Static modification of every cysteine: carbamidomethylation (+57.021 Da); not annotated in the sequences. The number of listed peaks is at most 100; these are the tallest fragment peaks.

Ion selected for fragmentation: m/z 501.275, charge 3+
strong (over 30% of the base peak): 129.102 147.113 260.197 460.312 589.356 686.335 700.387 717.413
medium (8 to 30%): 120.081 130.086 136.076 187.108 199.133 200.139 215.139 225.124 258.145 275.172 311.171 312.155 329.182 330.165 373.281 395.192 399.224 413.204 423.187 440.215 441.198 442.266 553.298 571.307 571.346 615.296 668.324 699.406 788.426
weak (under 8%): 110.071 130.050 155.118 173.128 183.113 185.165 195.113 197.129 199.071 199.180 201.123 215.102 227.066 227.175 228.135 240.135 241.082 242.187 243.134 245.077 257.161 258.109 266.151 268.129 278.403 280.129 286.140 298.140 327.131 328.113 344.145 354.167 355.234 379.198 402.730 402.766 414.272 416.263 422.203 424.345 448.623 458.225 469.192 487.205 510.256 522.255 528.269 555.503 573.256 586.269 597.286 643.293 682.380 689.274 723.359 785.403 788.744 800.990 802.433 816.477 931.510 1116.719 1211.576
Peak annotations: 147.113 (y1 +K); 260.197 (y2 +L); 373.281 (y3 +L); 460.312 (y4 +S); 589.356 (y5 +E); 717.413 (y6 +Q); 816.477 (y7 +V); 931.510 (y8 +D); 200.139 (b2 +AK); 329.182 (b3 +E); 442.266 (b4 +L); 571.307 (b5 +E); 686.335 (b6 +D); 785.403 (b7 +V); 129.102 (y1-H2O); 130.086 (y1-NH3); 242.187 (y2-H2O); 571.346 (y5-H2O); 699.406 (y6-H2O); 700.387 (y6-NH3); 183.113 (b2-NH3); 311.171 (b3-H2O); 312.155 (b3-NH3); 553.298 (b5-H2O); 668.324 (b6-H2O); 414.272 (a4); 173.128 (internal SL-CO); 187.108 (internal DV-CO); 199.180 (internal LL-CO); 201.123 (internal SL); 215.102 (internal DV); 215.139 (internal EL-CO); 225.124 (internal EL-H2O); 227.066 (internal ED-H2O); 227.175 (internal LL); 228.135 (internal VQ); 240.135 (internal KE-H2O); 243.134 (internal EL); 245.077 (internal ED); 258.109 (internal QE); 258.145 (internal KE); 330.165 (internal ESL); 344.145 (internal EDV); 458.225 (internal QESL); 487.205 (internal ELED)
ID: AKELEDVQESLLK
Match probability: 0.99
Modifications: none
Matched intensity: 74%
Organism: Schistosoma mansoni
Precursor neutral mass: 1500.803 Da
Order not shown by the fragments: A1-K2

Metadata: Species sampled: Schistosoma mansoni. Conditions of this sample: material: esophageal fragment; time: adult, 45 days after mouse infection. The digesting enzyme was trypsin.